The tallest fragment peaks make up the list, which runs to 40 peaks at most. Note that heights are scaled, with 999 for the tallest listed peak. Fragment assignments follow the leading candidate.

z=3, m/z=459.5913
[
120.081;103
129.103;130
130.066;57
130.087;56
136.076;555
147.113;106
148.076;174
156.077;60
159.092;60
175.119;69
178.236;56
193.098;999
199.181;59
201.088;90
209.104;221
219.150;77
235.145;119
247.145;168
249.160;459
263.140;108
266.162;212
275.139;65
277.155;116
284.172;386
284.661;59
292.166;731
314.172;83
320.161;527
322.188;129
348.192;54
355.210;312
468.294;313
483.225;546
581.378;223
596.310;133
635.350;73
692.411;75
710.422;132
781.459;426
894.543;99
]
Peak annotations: y1 147.11, y2 284.17, y3 355.21, y4 468.29, y5 581.38, y6 710.42, y7 781.46, y8 894.54, b2 320.16, b3 483.23, b4 596.31, y1-H2O 129.10, y1-NH3 130.09, y2-H2O 266.16, y6-H2O 692.41, a1 193.10, a2 292.17, int AE 201.09, int AH 209.10, int VY-CO 235.15, int YI-CO 249.16, int VY 263.14, int YI 277.16, int IAE 314.17, int LAH 322.19, int YIA 348.19, imm Y 136.08
Proposed peptide: [Carbamidomethyl]-YVYIAELLAHK
Posterior probability: 75%
Measured neutral mass: 1375.752 Da

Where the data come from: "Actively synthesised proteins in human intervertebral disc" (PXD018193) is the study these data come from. Source organism: Homo sapiens. The sample: material: nucleus pulposus; treatment: ex vivo explant culture with heavy arginine and lysine in hypoxia (1% oxygen); time: 7 days; medium: arginine- and lysine-free alpha-MEM with 10% dialysed FBS, Arg6 and Lys4. Proteins were cut into peptides with trypsin. The peptide ions were fragmented by HCD; the mass spectrometer was Orbitrap Fusion Lumos.